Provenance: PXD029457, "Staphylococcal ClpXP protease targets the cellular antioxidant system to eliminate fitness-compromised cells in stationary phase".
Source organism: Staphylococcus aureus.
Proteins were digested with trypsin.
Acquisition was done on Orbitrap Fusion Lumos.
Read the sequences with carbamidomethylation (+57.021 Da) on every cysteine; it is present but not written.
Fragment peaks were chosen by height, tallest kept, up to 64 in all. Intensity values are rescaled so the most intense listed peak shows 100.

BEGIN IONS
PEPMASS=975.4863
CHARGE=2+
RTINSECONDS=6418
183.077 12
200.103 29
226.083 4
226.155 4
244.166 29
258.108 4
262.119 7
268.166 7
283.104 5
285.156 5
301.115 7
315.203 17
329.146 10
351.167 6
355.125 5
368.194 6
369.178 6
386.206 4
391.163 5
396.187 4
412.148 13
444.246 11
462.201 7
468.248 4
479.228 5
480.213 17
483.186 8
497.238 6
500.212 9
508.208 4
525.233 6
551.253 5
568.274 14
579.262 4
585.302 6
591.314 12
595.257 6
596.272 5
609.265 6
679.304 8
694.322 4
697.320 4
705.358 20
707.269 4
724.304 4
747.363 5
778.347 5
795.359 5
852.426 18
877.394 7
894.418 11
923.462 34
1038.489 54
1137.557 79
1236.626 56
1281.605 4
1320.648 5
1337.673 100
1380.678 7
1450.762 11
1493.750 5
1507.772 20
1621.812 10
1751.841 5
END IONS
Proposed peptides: {"AQENGLTVVDAFNFEAPK": "99%"}
Theoretical neutral mass: 1948.9531 Da | Mass error: +2.6 ppm | Bond coverage: 15 of 17 | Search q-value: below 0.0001 | From protein: Large ribosomal subunit protein uL4 (rplD, P61058) | Protein positions: 118-135 | Species: Staphylococcus aureus | Neutral mass: 1948.958 Da | Order not fixed by the main ion series: A1-Q2, P17-K18
Matched peaks:
183.077,b2-NH3
200.103,b2
226.155,y2-H2O
244.166,y2
258.108,internal-QE
262.119,internal-FN
283.104,internal-ENG-H2O
285.156,internal-NGL
301.115,internal-ENG
315.203,y3
329.146,b3
386.206,internal-NGLT
391.163,internal-NFE
444.246,y4
462.201,internal-NFEA
483.186,b5-NH3
500.212,b5
591.314,y5
596.272,b6-NH3
697.320,b7-NH3
705.358,y6
852.426,y7
923.462,y8
1038.489,y9
1137.557,y10
1236.626,y11
1320.648,y12-NH3
1337.673,y12
1450.762,y13
1507.772,y14
1621.812,y15